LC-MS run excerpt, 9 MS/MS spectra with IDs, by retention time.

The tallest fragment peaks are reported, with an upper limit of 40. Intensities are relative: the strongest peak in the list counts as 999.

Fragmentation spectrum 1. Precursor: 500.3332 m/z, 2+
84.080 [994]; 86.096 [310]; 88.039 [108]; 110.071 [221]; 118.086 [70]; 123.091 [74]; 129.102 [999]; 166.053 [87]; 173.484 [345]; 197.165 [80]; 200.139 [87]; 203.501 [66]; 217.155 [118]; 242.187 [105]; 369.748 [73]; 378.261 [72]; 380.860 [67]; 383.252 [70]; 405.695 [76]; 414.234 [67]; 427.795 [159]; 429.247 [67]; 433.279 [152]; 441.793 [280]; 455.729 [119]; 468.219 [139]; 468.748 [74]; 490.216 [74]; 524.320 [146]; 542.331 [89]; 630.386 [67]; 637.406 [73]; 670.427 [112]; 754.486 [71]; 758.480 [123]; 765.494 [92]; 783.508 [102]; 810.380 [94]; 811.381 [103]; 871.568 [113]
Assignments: 118.086 = y1, 217.155 = y2, 630.386 = y6, 758.480 = y7, 871.568 = y8, 242.187 = b2, 542.331 = b5, 670.427 = b6, 783.508 = b7, 441.793 = b8²⁺, 524.320 = b5-H2O, 765.494 = b7-H2O, 383.252 = b7-H2O²⁺, 433.279 = b8-NH3²⁺, 414.234 = internal LKDG, 429.247 = internal KDGK, 84.080 = imm. K-NH3, 86.096 = imm. L/I, 88.039 = imm. D
Call: KLKDGKLVV (99%)
Precursor mass error: +3.0 ppm; Backbone bonds with an ion: 7 of 8; Measured neutral mass: 998.652 Da

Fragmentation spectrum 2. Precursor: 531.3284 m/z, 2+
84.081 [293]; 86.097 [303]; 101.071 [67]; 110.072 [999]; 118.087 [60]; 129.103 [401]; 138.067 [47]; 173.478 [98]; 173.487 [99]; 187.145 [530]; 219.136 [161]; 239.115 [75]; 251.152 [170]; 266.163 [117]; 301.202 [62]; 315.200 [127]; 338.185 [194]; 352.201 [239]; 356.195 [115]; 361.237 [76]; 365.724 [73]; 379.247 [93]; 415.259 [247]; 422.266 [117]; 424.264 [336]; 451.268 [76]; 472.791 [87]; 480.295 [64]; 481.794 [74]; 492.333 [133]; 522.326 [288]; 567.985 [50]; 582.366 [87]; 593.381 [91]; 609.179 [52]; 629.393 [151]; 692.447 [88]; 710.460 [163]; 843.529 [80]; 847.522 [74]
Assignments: 118.087 = y1, 219.136 = y2, 356.195 = y3, 582.366 = y5, 710.460 = y6, 847.522 = y7, 424.264 = y7²⁺, 352.201 = b3, 480.295 = b4, 593.381 = b5, 843.529 = b7, 422.266 = b7²⁺, 472.791 = b8²⁺, 338.185 = y3-H2O, 451.268 = y4-H2O, 692.447 = y6-H2O, 415.259 = y7-H2O²⁺, 187.145 = a2, 522.326 = p-H2O²⁺, 239.115 = internal HT, 251.152 = internal IH, 266.163 = internal HK, 379.247 = internal IHK, 492.333 = internal IHKI, 84.081 = imm. K-NH3, 86.097 = imm. L/I, 110.072 = imm. H
Call: TIHKIIHTV (99%)
Precursor mass error: +2.8 ppm; Backbone bonds with an ion: 7 of 8; Protein's organism: Homo sapiens; Measured neutral mass: 1060.642 Da

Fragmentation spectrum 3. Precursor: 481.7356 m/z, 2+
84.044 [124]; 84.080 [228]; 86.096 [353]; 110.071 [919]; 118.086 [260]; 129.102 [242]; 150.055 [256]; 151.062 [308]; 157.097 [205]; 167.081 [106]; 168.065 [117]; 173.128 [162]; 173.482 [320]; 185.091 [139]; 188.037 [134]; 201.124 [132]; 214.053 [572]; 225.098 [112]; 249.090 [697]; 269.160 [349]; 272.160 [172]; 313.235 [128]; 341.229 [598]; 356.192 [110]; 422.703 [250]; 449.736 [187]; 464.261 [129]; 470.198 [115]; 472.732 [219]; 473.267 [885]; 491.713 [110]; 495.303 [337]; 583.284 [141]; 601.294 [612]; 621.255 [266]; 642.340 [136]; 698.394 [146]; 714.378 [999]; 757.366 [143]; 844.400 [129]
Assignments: 269.160 = y2, 356.192 = y3, 601.294 = y6, 714.378 = y7, 249.090 = b2, 583.284 = y6-H2O, 185.091 = b2-CH4SO, 449.736 = p-CH4SO²⁺, 472.732 = p-H2O²⁺, 272.160 = internal IGT, 86.096 = imm. L/I, 110.071 = imm. H
Call: TM[Oxidation]IGTSSHL (99%)
Precursor mass error: +2.9 ppm; Backbone bonds with an ion: 4 of 8; Protein's organism: Homo sapiens; Measured neutral mass: 961.457 Da
Apparently also in the isolation window: RLAPGM[Oxidation]DSV, charge 2, m/z 481.24; its peaks: 118.086 = y1, 341.229 = b3, 495.303 = b5, 621.255 = y6, 642.340 = b6, 757.366 = b7, 844.400 = b8

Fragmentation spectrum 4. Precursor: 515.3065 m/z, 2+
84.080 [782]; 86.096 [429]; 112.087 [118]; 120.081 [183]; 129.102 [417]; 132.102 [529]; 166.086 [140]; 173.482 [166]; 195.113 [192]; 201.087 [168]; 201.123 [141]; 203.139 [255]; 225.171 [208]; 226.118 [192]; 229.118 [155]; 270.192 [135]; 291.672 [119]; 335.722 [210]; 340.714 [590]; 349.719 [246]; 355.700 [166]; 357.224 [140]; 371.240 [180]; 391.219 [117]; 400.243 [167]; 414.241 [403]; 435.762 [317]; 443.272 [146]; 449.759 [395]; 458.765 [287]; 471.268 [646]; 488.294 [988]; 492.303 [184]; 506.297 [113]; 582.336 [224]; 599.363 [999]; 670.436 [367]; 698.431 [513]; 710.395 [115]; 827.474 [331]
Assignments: 132.102 = y1, 203.139 = y2, 270.192 = b2, 357.224 = b3, 471.268 = b4, 599.363 = b5, 698.431 = b6, 349.719 = b6²⁺, 827.474 = b7, 414.241 = b7²⁺, 449.759 = b8²⁺, 582.336 = b5-NH3, 291.672 = b5-NH3²⁺, 340.714 = b6-H2O²⁺, 443.272 = a4, 670.436 = a6, 506.297 = p-H2O²⁺, 201.087 = internal EA, 201.123 = internal LS, 229.118 = internal VE, 84.080 = imm. K-NH3, 86.096 = imm. L/I, 112.087 = imm. R-NH3
Call: RLSNKVEAI (99%)
Precursor mass error: +0.6 ppm; Backbone bonds with an ion: 7 of 8; Protein's organism: Homo sapiens; Measured neutral mass: 1028.598 Da

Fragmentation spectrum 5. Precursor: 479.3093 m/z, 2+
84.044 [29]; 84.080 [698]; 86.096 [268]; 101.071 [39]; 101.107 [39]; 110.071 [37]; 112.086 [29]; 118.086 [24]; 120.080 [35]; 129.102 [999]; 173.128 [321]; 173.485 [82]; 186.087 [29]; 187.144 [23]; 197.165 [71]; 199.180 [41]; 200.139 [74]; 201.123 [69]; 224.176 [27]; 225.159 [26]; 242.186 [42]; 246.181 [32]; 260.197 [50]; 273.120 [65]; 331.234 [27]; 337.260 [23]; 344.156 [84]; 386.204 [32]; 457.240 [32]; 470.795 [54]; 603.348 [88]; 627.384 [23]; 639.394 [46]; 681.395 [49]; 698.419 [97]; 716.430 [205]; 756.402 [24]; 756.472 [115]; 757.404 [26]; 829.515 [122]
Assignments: 260.197 = y2, 331.234 = y3, 603.348 = y6, 716.430 = y7, 829.515 = y8, 242.186 = b2, 627.384 = b6, 698.419 = b7, 224.176 = b2-H2O, 225.159 = b2-NH3, 337.260 = b3-H2O, 681.395 = b7-NH3, 101.107 = a1, 470.795 = p-NH3²⁺, 273.120 = internal SGQ, 344.156 = internal SGQA, 386.204 = internal ISGQ, 84.044 = imm. Q-NH3, 84.080 = imm. K-NH3, 86.096 = imm. L/I, 101.071 = imm. Q
Call: KLISGQAKL (99%)
Precursor mass error: +2.3 ppm; Backbone bonds with an ion: 5 of 8; Protein's organism: Homo sapiens; Measured neutral mass: 956.604 Da

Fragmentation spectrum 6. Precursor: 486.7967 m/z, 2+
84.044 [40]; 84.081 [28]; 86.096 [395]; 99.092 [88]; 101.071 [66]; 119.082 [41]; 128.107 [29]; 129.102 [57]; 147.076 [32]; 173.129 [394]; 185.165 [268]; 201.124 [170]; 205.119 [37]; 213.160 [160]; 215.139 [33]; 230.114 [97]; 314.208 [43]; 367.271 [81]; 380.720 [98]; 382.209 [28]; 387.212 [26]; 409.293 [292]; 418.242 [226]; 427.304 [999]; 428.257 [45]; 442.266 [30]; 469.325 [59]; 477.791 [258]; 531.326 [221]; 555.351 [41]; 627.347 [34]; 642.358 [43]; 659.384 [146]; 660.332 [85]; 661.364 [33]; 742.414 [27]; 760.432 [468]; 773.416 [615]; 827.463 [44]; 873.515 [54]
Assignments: 205.119 = y2, 418.242 = y4, 531.326 = y5, 659.384 = y6, 760.432 = y7, 380.720 = y7²⁺, 873.515 = y8, 213.160 = b2, 314.208 = b3, 442.266 = b4, 555.351 = b5, 428.257 = b8²⁺, 642.358 = y6-NH3, 185.165 = a2, 477.791 = p-H2O²⁺, 215.139 = internal LT, 230.114 = internal TQ, 84.044 = imm. Q-NH3, 86.096 = imm. L/I, 101.071 = imm. Q
Call: VLTQIGRSV (99%)
Precursor mass error: +2.5 ppm; Backbone bonds with an ion: 7 of 8; Protein's organism: Homo sapiens; Measured neutral mass: 971.579 Da

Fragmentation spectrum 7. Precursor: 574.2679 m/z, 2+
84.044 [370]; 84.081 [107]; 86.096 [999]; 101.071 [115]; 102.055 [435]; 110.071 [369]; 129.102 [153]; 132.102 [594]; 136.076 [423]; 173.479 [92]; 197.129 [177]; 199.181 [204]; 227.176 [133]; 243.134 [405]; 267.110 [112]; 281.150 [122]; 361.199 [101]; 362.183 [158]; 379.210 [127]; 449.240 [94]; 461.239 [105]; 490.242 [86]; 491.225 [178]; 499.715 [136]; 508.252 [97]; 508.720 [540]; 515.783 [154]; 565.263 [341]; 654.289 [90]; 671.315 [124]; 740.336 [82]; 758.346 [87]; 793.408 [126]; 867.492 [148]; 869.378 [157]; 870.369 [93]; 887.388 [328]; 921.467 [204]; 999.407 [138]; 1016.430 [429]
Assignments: 132.102 = y1, 379.210 = b3, 508.252 = b4, 671.315 = b5, 758.346 = b6, 887.388 = b7, 1016.430 = b8, 508.720 = b8²⁺, 243.134 = y2-H2O, 361.199 = b3-H2O, 362.183 = b3-NH3, 490.242 = b4-H2O, 491.225 = b4-NH3, 654.289 = b5-NH3, 740.336 = b6-H2O, 869.378 = b7-H2O, 870.369 = b7-NH3, 999.407 = b8-NH3, 499.715 = b8-H2O²⁺, 101.071 = a1, 565.263 = p-H2O²⁺, 267.110 = internal HE, 84.044 = imm. E-H2O, 86.096 = imm. L/I, 102.055 = imm. E, 110.071 = imm. H, 136.076 = imm. Y
Call: QLHEYSEEL (99%)
Precursor mass error: +1.7 ppm; Backbone bonds with an ion: 6 of 8; Protein's organism: Homo sapiens; Measured neutral mass: 1146.521 Da
Apparently also in the isolation window: ILQSKEPAYV, charge 2, m/z 574.32; its peaks: 227.176 = b2, 281.150 = y2, 449.240 = y4, 793.408 = y7, 867.492 = b8, 921.467 = y8

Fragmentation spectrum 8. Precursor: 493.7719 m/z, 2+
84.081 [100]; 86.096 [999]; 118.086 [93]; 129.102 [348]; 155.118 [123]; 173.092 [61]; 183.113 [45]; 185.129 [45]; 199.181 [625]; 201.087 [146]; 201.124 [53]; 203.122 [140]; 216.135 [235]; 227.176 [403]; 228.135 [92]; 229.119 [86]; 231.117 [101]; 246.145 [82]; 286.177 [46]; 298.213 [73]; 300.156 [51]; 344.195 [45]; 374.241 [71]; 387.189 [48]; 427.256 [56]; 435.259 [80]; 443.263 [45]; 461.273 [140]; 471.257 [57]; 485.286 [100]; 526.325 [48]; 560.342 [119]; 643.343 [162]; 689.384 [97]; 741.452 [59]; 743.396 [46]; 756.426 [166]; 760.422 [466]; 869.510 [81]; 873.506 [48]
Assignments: 286.177 = y3, 643.343 = y6, 756.426 = y7, 231.117 = b2, 203.122 = a2, 471.257 = internal IDKN, 84.081 = imm. K-NH3, 86.096 = imm. L/I
Call: VMIDKNPGI (90%)
Precursor mass error: +2.6 ppm; Backbone bonds with an ion: 3 of 8; Protein's organism: Homo sapiens; Measured neutral mass: 985.529 Da
Apparently also in the isolation window: LLAEVSKQV, charge 2, m/z 493.80; its peaks: 118.086 = y1, 227.176 = b2, 246.145 = y2, 298.213 = b3, 374.241 = y3, 427.256 = b4, 461.273 = y4, 526.325 = b5, 560.342 = y5, 689.384 = y6, 741.452 = b7, 760.422 = y7, 869.510 = b8, 873.506 = y8

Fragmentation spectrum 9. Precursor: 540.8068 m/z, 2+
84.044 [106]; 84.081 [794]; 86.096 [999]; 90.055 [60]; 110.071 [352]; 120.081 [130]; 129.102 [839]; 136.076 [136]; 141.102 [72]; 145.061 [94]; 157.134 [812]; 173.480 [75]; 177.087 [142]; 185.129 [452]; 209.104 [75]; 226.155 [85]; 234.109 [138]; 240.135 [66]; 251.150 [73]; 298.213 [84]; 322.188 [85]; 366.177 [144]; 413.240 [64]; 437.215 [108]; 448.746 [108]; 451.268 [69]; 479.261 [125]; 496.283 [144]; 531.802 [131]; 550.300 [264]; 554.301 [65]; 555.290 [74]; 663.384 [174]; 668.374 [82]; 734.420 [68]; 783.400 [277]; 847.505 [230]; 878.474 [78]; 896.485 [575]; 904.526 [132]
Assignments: 90.055 = y1, 177.087 = y2, 234.109 = y3, 555.290 = y6, 668.374 = y7, 783.400 = y8, 896.485 = y9, 448.746 = y9²⁺, 185.129 = b2, 298.213 = b3, 413.240 = b4, 663.384 = b6, 734.420 = b7, 847.505 = b8, 904.526 = b9, 496.283 = b10²⁺, 878.474 = y9-H2O, 157.134 = a2, 531.802 = p-H2O²⁺, 145.061 = internal GS, 209.104 = internal HA, 251.150 = internal LH, 322.188 = internal LHA, 366.177 = internal DLH, 437.215 = internal DLHA, 479.261 = internal LDLH, 86.096 = imm. L/I, 110.071 = imm. H
Call: ALLDLHALGSA (99%)
Precursor mass error: +1.4 ppm; Backbone bonds with an ion: 9 of 10; Protein's organism: Homo sapiens; Measured neutral mass: 1079.599 Da

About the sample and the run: The sample material stems from Homo sapiens. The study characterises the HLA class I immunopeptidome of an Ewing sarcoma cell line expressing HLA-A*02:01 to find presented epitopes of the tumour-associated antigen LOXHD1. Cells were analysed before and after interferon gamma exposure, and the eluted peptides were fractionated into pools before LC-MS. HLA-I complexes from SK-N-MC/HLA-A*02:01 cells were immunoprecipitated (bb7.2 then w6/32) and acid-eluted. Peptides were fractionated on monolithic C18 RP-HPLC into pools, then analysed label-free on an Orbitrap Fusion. Sample details: run type: fraction series; strain: SK-N-MC expressing HLA-A*02:01; material: cells; health: Ewing sarcoma; treatment: interferon gamma; dose: 100 IU/mL; time: 24 h; extract: HLA class I peptides (bb7.2 immunoprecipitation); fraction: 5. A protease was not used on the sample before the peptides were measured. The peptide ions were fragmented by HCD; the mass spectrometer was Orbitrap Fusion.